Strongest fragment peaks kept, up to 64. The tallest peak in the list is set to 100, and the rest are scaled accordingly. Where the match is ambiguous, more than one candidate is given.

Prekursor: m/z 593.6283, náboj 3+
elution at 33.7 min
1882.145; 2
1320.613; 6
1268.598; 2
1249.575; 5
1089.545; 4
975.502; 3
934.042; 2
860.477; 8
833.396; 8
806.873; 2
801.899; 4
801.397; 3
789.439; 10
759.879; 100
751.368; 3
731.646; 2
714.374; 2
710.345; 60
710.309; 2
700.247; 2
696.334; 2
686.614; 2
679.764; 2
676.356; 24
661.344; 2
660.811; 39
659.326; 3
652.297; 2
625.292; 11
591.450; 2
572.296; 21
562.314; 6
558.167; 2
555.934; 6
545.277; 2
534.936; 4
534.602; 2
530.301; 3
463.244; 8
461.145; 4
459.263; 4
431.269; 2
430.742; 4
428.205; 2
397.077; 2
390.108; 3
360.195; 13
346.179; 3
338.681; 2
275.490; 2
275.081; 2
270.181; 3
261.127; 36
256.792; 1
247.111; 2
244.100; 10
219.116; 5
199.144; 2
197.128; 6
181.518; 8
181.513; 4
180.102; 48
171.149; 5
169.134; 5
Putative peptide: LM(ox)VVAC(cam)NDAINVC(cam)RK
Match confidence: 99%
Elemental formula: C72H127N23O23S3
Explained intensity: 79%
Bond coverage: 12 of 14
Neutral mass: 1777.863 Da
Peak identities:
171.149,int. VV-CO
197.128,b2-CH4SO
199.144,int. VV
219.116,int. M(ox)V-CO
247.111,int. M(ox)V
261.127,b2
270.181,int. VVA
275.081,int. C(cam)N
338.681,y5(2+)
346.179,int. M(ox)VV
360.195,b3
390.108,int. C(cam)ND
430.742,y7(2+)
431.269,a4
459.263,b4
461.145,int. AC(cam)ND
463.244,y3
530.301,b5
545.277,y9(2+)
555.934,y14(3+)
562.314,y4
572.296,prec-CH4SO(3+)
625.292,y10(2+)
652.297,y11-NH3(2+)
659.326,y5-NH3
660.811,y11(2+)
676.356,y5
710.345,y12(2+)
751.368,y13-NH3(2+)
759.879,y13(2+)
789.439,y6
801.397,y14-CH4SO(2+)
801.899,y14-CH4SO(2+) M+1
833.396,y14(2+)
860.477,y7
975.502,y8
1089.545,y9
1249.575,y10
1320.613,y11

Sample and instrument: Species: Chlamydomonas reinhardtii. Protease used: trypsin. Mass spectrometer: Orbitrap Eclipse.